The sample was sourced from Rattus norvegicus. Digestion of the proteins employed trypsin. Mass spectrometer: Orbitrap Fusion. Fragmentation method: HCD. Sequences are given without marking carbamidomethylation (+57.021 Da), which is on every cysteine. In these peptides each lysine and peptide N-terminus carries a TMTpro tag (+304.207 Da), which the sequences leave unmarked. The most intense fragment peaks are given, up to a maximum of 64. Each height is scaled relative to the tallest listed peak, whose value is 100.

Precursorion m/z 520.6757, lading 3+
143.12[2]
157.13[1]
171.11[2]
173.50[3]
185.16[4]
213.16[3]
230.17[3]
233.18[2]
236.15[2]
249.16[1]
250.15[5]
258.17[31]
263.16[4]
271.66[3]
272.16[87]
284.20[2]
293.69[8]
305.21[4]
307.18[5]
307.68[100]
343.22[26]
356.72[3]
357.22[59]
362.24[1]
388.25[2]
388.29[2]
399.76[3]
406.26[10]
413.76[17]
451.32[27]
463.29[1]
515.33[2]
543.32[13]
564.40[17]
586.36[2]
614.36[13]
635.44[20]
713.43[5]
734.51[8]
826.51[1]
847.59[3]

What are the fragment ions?
y1 = 451.32 | y2 = 564.40 | y3 = 635.44 | y4 = 734.51 | y5 = 847.59 | b1 = 406.26 | b2 = 543.32 | b2++ = 272.16 | b3 = 614.36 | b3++ = 307.68 | b4 = 713.43 | b4++ = 357.22 | b5 = 826.51 | b5++ = 413.76 | b6++ = 463.29 | b2-H2O++ = 263.16 | a2 = 515.33 | a3 = 586.36 | int(AV-CO) = 143.12 | int(AV) = 171.11 | int(VL-CO) = 185.16 | int(VL) = 213.16 | int(AVL) = 284.20 | tag ion = 305.21

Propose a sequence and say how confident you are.
THAVLVALK
Confidence in the match: 0.99

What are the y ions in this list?
y1, y2, y3, y4 and y5.

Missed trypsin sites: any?
Zero.

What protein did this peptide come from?
Proteasome subunit alpha type-1 (Psma1, P18420), residues 42 to 50.